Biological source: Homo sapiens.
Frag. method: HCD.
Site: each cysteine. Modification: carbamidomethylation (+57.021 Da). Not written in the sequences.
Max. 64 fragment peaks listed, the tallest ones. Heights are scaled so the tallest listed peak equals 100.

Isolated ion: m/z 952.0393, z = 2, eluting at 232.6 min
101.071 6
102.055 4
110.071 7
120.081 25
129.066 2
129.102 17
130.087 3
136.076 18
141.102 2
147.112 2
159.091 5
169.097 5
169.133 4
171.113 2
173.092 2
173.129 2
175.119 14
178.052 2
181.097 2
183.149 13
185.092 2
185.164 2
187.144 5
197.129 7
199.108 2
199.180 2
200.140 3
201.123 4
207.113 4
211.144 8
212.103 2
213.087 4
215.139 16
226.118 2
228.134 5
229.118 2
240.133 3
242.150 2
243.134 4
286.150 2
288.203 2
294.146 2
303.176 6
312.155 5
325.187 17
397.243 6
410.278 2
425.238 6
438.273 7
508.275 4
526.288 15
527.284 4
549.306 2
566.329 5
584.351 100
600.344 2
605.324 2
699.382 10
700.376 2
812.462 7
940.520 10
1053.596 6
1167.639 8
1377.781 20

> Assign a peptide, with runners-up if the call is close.
[Gln->pyro-Glu]-QSLLTPLNLQIDPAIQR, confident

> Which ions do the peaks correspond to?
{"584.351": "y(5)", "1377.781": "y(12)", "325.187": "internal PLN", "215.139": "internal LT", "526.288": "b(5)", "175.119": "y(1)", "183.149": "internal PL-CO", "940.520": "y(8)", "699.382": "y(6)", "1167.639": "y(10)", "211.144": "internal PL", "812.462": "y(7)", "197.129": "internal LT-H2O", "438.273": "internal PLNL", "397.243": "a(4)", "101.071": "imm Q", "1053.596": "y(9)", "303.176": "y(2)", "425.238": "b(4)", "228.134": "internal LN", "312.155": "b(3)", "566.329": "internal PLNLQ", "169.097": "internal PA", "187.144": "internal LT-CO", "213.087": "internal DP", "508.275": "b(5)-H2O", "201.123": "internal SL", "200.140": "internal LN-CO", "242.150": "internal LQ", "286.150": "y(2)-NH3", "199.108": "internal TP", "171.113": "internal TP-CO", "229.118": "internal ID", "294.146": "b(3)-H2O", "181.097": "internal TP-H2O", "173.129": "internal SL-CO", "141.102": "internal PA-CO", "185.092": "internal DP-CO", "605.324": "b(6)-H2O"}